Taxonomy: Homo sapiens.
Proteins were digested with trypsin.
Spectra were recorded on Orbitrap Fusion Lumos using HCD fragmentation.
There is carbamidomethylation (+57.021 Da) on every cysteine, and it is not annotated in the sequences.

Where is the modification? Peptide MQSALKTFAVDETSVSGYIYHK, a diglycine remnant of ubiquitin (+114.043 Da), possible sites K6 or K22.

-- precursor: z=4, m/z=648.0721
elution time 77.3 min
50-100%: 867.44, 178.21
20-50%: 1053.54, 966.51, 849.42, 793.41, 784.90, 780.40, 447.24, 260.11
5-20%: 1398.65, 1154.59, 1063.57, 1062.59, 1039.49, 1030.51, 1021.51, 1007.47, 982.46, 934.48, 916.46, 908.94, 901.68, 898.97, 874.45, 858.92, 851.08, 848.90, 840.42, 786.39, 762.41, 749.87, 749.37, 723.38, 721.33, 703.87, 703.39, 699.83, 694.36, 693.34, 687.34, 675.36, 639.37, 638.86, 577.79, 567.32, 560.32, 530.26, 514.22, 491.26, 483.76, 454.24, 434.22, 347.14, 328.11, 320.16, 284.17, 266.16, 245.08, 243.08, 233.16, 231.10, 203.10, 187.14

Supporting ion data: y6 at 780.40, y7 at 867.44 and y9 at 1053.54. Fit: K6, not K22. Result: site K6, MQSALK[+114.0429]TFAVDETSVSGYIYHK.

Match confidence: almost certain, 99%
Ions assigned:
284.17 → y2
447.24 → y3
560.32 → y4
723.38 → y5
780.40 → y6
867.44 → y7
434.22 → y7++
966.51 → y8
483.76 → y8++
1053.54 → y9
1154.59 → y10
577.79 → y10++
1398.65 → y12
699.83 → y12++
749.37 → y13++
908.94 → y16++
260.11 → b2
347.14 → b3
874.45 → b7
1021.51 → b8
266.16 → y2-H2O
849.42 → y7-H2O
243.08 → b2-NH3
203.10 → ET-CO internal
231.10 → ET internal
245.08 → DE internal
320.16 → TFA internal
491.26 → K[+114.0429]TF internal